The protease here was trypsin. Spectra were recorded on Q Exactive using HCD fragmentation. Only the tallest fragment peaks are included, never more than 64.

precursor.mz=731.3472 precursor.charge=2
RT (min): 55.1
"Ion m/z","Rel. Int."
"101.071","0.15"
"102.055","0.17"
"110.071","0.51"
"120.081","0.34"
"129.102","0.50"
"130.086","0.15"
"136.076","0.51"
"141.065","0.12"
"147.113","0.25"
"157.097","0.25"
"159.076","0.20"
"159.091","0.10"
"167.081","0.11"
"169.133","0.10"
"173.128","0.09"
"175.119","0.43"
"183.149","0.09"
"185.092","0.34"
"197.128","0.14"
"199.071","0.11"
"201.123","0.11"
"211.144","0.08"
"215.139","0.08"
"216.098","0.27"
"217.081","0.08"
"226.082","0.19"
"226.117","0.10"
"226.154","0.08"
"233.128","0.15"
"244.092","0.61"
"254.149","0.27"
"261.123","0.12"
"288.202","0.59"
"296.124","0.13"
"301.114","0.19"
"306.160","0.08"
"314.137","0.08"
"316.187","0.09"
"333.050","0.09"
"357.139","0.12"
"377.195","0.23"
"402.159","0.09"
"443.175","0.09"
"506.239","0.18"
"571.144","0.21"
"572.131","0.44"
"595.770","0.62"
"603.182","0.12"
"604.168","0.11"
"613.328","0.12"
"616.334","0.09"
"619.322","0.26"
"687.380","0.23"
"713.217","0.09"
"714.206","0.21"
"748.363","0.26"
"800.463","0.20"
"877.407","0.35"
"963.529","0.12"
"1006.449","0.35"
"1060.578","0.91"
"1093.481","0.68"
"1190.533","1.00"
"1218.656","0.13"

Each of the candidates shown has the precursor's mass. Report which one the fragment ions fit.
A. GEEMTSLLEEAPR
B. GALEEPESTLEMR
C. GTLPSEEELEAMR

Which one? C, GTLPSEEELEAMR.

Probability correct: 99%
Matched peaks:
1190.533 y10
1093.481 y9
595.770 y10²⁺
175.119 y1
877.407 y7
1006.449 y8
254.149 b3-H2O
619.322 y5
748.363 y6
377.195 y3
159.076 b2
506.239 y4
102.055 immonium E
141.065 b2-H2O
443.175 internal-PSEE
306.160 y2